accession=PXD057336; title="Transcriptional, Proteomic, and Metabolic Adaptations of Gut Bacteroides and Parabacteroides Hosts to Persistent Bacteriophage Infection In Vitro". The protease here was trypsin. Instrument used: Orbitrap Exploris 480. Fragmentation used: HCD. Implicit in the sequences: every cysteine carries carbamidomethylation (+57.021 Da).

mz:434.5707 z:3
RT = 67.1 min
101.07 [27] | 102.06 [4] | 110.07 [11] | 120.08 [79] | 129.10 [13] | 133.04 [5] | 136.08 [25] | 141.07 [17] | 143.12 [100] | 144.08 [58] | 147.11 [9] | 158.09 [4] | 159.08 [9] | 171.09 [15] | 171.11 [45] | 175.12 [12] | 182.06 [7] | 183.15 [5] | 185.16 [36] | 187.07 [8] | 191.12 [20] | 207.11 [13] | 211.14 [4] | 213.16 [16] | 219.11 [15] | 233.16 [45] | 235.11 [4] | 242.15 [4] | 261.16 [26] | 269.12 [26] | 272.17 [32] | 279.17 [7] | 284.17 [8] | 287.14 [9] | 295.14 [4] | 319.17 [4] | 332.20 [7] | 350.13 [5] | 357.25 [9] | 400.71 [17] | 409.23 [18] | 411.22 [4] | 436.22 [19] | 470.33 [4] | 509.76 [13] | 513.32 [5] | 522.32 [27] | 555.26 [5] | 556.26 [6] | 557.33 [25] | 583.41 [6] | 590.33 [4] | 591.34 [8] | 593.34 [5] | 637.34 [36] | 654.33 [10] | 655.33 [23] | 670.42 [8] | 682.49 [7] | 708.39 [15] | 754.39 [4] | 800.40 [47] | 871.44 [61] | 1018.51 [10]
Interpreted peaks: 175.12 (y1); 272.17 (y2); 409.23 (y3); 522.32 (y4); 637.34 (y5); 319.17 (y5(2+)); 800.40 (y6); 400.71 (y6(2+)); 871.44 (y7); 436.22 (y7(2+)); 1018.51 (y8); 509.76 (y8(2+)); 171.11 (b2); 158.09 (y1-NH3); 143.12 (a2); 185.16 (int(VL-CO)); 191.12 (int(FA-CO)); 207.11 (int(AY-CO)); 213.16 (int(VL)); 219.11 (int(FA)); 233.16 (int(LF-CO)); 235.11 (int(AY)); 261.16 (int(LF)); 332.20 (int(LFA)); 350.13 (int(AYD)); 110.07 (imm(H)); 120.08 (imm(F)); 136.08 (imm(Y))
What it could be:
1) AVLFAYDIHPR, 99%
Modified residues: none; Monoisotopic mass: 1300.6928 Da; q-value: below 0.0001; Order not shown by the fragments: A1-V2